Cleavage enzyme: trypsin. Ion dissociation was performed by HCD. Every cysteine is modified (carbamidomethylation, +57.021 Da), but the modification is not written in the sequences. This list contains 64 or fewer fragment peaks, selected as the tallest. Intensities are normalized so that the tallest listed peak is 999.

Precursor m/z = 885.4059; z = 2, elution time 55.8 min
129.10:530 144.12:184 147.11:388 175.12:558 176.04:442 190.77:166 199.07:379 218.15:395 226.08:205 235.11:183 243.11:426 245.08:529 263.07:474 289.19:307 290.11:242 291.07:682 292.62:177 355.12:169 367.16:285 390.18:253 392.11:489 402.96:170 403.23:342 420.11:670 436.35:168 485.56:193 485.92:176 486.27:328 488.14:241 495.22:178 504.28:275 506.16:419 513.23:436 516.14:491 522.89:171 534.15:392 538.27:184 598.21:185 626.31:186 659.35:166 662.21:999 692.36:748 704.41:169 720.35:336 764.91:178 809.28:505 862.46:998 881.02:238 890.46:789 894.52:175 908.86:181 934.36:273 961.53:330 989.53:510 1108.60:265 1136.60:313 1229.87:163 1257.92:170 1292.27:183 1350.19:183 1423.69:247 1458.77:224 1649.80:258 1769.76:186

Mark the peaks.
147.11: y1; 218.15: y2; 289.19: y3; 403.23: y4; 504.28: y5; 692.36: y7; 862.46: y9; 961.53: y10; 1108.60: y11; 662.21: b5; 809.28: b6; 129.10: y1-H2O; 486.27: y5-H2O; 516.14: b4-NH3

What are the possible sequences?
(+43.01)-MDENEFVAVTSTNAAK
Estimated confidence: confident, 99%

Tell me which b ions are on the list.
b5 and b6.